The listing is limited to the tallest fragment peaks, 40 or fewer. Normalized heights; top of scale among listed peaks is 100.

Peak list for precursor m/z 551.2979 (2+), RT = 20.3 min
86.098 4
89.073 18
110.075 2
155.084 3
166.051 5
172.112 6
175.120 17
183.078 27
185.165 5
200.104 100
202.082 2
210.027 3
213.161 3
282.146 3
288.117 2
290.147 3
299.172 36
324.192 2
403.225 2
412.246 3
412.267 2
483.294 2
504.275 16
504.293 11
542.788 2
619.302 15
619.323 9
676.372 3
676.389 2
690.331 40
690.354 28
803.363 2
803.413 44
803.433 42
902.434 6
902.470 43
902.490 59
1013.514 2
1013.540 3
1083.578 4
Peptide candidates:
* AQVLADTLDR - confident
PTMs: none
Formula: C46H80N14O17
Calculated monoisotopic mass: 1100.5826 Da
Precursor mass error: -1.2 ppm
Share of listed intensity explained: 65%
Bonds covered: 8 of 9
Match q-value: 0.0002
Residues whose order the peaks leave open: A1-Q2
Peak identities: y1 = 175.120, y2 = 290.147, y3 = 403.225, y4 = 504.275, y5 = 619.302, y6 = 690.331, y7 = 803.433, y8 = 902.490, b2 = 200.104, b3 = 299.172, b5 = 483.294, y9-NH3 = 1013.514, b2-NH3 = 183.078, b3-NH3 = 282.146, p-NH3^2 = 542.788, internal VL-CO = 185.165, internal VL = 213.161, internal ADT = 288.117, L/I immonium = 86.098

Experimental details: Organism: Streptomyces globisporus. Recorded for this sample: material: mycelium; setting: rhizosphere isolate of wild medicinal plants; medium: ISP-4 broth; time: 3 days growth; extract: intracellular proteins, tryptic digest. For digestion, trypsin was used. The spectra were recorded on TripleTOF 5600.